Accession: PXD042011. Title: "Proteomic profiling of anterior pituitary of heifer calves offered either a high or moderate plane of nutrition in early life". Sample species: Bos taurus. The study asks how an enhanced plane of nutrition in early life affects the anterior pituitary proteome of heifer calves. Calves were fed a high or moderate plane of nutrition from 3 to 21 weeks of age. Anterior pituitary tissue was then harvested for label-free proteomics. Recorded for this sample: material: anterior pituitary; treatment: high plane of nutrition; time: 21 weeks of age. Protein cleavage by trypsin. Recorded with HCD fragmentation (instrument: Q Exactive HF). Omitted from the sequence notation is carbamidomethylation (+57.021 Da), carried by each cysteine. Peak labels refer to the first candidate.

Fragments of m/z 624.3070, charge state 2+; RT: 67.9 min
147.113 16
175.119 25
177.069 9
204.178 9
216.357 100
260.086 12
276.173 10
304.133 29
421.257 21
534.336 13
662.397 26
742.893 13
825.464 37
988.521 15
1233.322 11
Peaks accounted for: 175.119 y1, 260.086 b3, 421.257 y3, 534.336 y4, 662.397 y5, 825.464 y6, 988.521 y7
Suggested sequence: DGSYYQLFVR, 99%
Modified residues: none
Molecular formula: C58H82N14O17
Precursor error: +1.0 ppm
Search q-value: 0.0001
Source protein: tRNA (34-2'-O)-methyltransferase regulator WDR6 (WDR6, A7Z052)
Precursor neutral mass: 1246.599 Da